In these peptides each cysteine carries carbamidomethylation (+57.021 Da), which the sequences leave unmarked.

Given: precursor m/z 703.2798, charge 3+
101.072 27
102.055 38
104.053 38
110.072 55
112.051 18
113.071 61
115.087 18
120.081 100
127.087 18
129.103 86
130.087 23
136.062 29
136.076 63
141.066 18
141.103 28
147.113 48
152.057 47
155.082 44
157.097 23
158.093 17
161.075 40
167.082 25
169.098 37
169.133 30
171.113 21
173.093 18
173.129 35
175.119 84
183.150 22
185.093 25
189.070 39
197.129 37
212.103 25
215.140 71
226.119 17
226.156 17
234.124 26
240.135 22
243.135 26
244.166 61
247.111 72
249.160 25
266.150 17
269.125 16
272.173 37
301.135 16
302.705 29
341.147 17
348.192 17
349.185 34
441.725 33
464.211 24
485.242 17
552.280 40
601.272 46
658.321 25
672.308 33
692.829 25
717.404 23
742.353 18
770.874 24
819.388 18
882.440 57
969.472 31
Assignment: GMAS[+79.9663]AES[+79.9663]LTMSPLAHDSSR 35%; GMASAES[+79.9663]LT[+79.9663]MSPLAHDSSR 25%; GMAS[+79.9663]AESLT[+79.9663]MSPLAHDSSR 25%
Same sequence; the site is what is uncertain.
Protein match: Lysophospholipase nte1 (nte1, Q7S8J1) | Protein positions: 331-349 | Taxon: Neurospora crassa
Labelled peaks for the leading candidate: 175.119 -> y1 | 882.440 -> y8 | 110.072 -> imm H | 601.272 -> y5 | 161.075 -> a2 | 189.070 -> b2 | 104.053 -> imm M | 102.055 -> imm E | 349.185 -> y3 | 672.308 -> y6 | 441.725 -> y8++ | 969.472 -> y9 | 464.211 -> y4 | 485.242 -> y9++ | 158.093 -> y1-NH3 | 301.135 -> y5++

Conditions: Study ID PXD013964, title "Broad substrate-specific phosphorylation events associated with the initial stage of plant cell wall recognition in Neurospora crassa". Taxonomy: Neurospora crassa. Sample conditions: strain: FGSC 2489; genotype: wild type; medium: Vogel's salts, pre-grown on 2% sucrose; treatment: glucomannodextrins; dose: 2 mM; time: 2 minute; extract: IMAC phosphopeptide enrichment. The proteins had been digested by trypsin. Run on Q Exactive.